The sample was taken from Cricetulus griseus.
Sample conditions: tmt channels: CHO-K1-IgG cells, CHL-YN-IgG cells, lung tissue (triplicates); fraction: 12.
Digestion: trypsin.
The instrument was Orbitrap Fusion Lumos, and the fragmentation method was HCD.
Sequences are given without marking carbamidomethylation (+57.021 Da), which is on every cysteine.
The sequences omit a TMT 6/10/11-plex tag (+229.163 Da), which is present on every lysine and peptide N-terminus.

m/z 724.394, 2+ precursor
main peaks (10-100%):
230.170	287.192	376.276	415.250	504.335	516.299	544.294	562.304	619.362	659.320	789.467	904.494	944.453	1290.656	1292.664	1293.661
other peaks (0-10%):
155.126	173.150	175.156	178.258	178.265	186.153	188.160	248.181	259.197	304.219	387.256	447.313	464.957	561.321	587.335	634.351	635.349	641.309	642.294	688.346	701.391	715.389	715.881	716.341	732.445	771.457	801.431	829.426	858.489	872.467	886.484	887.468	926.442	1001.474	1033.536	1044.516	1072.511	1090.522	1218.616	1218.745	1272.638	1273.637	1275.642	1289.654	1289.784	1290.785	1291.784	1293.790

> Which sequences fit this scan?
* GQEN[Deamidated]GLDGAK | confident

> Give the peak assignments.
whole tag (230.170), a1 (259.197), b1 (287.192), y1 (376.276), a2 (387.256), b2 (415.250), y2 (447.313), y3 (504.335), a3 (516.299), b3 (544.294), y4 (619.362), b4-H2O (641.309), b4-NH3 (642.294), b4 (659.320), a5 (688.346), precursor-H2O++ (715.389), precursor-NH3++ (715.881), b5 (716.341), y5 (732.445), y6-H2O (771.457), y6 (789.467), a6 (801.431), b6 (829.426), y7-H2O (886.484), y7-NH3 (887.468), y7 (904.494), b7-H2O (926.442), b7 (944.453), b8 (1001.474), y8 (1033.536), a9 (1044.516), b9 (1072.511)

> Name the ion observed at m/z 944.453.
The signal at m/z 944.453 corresponds to b7, namely the first 7 residues (GQENGLD), charge 1+.